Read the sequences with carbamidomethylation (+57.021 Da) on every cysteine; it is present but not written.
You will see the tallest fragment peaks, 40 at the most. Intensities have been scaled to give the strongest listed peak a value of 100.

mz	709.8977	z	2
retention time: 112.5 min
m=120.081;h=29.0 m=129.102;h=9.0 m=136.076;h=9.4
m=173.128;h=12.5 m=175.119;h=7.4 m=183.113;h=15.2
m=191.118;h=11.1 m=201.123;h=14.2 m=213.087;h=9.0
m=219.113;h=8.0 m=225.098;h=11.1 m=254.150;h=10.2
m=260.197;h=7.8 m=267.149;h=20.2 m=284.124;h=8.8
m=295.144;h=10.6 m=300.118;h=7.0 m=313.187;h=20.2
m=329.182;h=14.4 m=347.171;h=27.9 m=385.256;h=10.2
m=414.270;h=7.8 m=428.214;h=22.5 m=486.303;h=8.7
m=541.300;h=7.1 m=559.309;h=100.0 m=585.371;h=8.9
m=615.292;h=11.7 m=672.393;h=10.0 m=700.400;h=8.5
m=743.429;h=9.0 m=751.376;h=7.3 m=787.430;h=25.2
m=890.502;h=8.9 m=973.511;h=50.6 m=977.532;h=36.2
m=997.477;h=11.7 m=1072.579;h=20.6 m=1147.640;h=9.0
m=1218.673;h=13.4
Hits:
#1 VTAGISFAIPSDKI (prob. 99%)
Elemental formula: C65H107N15O20
Theoretical neutral mass: 1417.7817 Da
Explained intensity: 53%
Backbone bonds with an ion: 9 of 13
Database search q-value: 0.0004
Source protein: Serine protease HTRA1 (HTRA1, Q92743)
Taxon: Homo sapiens
Neutral mass: 1417.781 Da
Termini: one end was not made by the enzyme
Explained peaks: 260.197 -> y2 | 559.309 -> y5 | 672.393 -> y6 | 743.429 -> y7 | 890.502 -> y8 | 977.532 -> y9 | 1147.640 -> y11 | 1218.673 -> y12 | 201.123 -> b2 | 329.182 -> b4 | 541.300 -> y5-18 | 183.113 -> b2-18 | 254.150 -> b3-18 | 173.128 -> a2 | 191.118 -> int(FA-28) | 219.113 -> int(FA) | 300.118 -> int(PSD) | 428.214 -> int(PSDK) | 120.081 -> Imm-F

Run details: Sample from Homo sapiens. Sample details: material: intervertebral disc; extract: 4M guanidine hydrochloride extract, tryptic peptides; fraction: high pH reversed-phase fraction 2. Cleaved with trypsin. Instrument: Orbitrap Fusion Lumos (fragmentation by HCD).